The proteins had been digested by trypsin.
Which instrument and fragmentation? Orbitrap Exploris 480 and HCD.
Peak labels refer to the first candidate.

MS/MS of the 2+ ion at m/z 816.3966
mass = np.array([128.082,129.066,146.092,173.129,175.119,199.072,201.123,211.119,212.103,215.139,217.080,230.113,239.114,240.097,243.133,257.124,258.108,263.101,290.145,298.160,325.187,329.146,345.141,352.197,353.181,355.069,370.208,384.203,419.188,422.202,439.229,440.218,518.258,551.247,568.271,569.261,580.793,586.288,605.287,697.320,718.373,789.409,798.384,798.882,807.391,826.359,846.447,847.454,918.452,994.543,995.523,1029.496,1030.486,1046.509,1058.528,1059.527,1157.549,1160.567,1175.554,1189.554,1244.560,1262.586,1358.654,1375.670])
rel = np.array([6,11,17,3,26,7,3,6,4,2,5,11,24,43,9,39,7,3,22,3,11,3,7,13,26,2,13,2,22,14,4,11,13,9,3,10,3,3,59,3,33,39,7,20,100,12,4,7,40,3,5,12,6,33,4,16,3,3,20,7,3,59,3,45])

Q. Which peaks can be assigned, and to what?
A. y_1 +R = 175.119 | y_2 +D = 290.145 | y_3 +E = 419.188 | y_4 +V = 518.258 | y_5 +S = 605.287 | y_6 +L = 718.373 | y_7 +A = 789.409 | y_8 +E = 918.452 | y_9 +Q = 1046.509 | y_10 +E = 1175.554 | y_11 +S = 1262.586 | y_12 +L = 1375.670 | b_2 +QQ = 257.124 | b_3 +L = 370.208 | b_5 +SE = 586.288 | y_10-H2O = 1157.549 | y_12-NH3 = 1358.654 | b_2-H2O = 239.114 | b_2-NH3 = 240.097 | b_3-H2O = 352.197 | b_3-NH3 = 353.181 | b_4-H2O = 439.229 | b_4-NH3 = 440.218 | b_5-H2O = 568.271 | b_5-NH3 = 569.261 | b_6-NH3 = 697.320 | b_7-NH3 = 826.359 | p-H2O²⁺ = 807.391 | int LS-CO = 173.129 | int SE-H2O = 199.072 | int LS = 201.123 | int SE = 217.080 | int EQ-CO = 230.113 | int EQ = 258.108 | int QEA = 329.146 | int SEQ = 345.141

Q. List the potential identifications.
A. QQLSEQEALSVEDR - confident

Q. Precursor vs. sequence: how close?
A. From the calculated m/z, 816.3972, an error of -0.7 ppm follows.

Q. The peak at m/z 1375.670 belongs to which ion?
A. The m/z 1375.670 peak is y_12, meaning the last 12 residues (LSEQEALSVEDR), charge 1+.

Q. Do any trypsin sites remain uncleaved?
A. None were missed.